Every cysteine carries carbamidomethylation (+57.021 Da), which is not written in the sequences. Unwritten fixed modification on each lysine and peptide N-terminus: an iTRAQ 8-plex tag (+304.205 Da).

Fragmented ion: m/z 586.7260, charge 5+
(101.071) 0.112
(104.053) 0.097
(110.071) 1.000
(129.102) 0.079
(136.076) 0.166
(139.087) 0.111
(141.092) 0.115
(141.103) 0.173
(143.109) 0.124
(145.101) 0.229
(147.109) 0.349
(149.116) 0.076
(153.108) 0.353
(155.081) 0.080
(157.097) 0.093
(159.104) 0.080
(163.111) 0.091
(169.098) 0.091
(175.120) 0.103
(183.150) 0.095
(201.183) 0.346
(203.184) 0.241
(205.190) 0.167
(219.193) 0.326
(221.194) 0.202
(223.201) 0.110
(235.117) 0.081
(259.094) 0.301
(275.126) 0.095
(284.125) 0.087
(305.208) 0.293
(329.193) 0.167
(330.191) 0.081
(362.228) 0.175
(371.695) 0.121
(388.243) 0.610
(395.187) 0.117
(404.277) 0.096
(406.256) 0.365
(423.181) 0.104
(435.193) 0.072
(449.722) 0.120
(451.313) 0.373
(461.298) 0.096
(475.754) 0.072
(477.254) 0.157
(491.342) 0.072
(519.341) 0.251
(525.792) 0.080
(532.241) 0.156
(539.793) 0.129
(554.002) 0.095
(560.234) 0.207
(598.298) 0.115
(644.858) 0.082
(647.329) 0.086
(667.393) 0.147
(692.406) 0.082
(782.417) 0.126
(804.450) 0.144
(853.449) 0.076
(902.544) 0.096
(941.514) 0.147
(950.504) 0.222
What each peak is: 451.313 is y1 +K | 667.393 is y3 +SE | 782.417 is y4 +D | 853.449 is y5 +A | 950.504 is y6 +P | 475.754 is y6²⁺ | 406.256 is b1 +T | 519.341 is b2 +L | 804.450 is b5 +PGM | 941.514 is b6 +H | 539.793 is b7²⁺ +H | 644.858 is b9²⁺ +PI | 491.342 is a2 | 284.125 is internal PAD | 423.181 is internal PGMH | 560.234 is internal PGMHH | 692.406 is internal QMK | 101.071 is Imm-Q | 104.053 is Imm-M | 110.071 is Imm-H | 305.208 is whole tag
Top candidate: TLPGMHHPIQMKPADSEK (prob. 0.99)
Molecular formula: C108[13C]21H213N34[15N]3O35S2
Calculated mass: 2928.6082 Da
Error: -5.0 ppm
Bonds covered: 11 of 17
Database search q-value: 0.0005
From protein: CUGBP Elav-like family member 2 (CELF2, A0A452EQH3)
Residues: 115-132

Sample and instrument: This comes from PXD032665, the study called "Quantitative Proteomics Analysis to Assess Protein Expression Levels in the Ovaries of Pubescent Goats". The sample originates from Capra hircus. Experimental condition: strain: Anhui white goat; material: ovary; itraq mix: prepubertal and pubertal ovaries. The digestion used trypsin. Recorded on Q Exactive HF.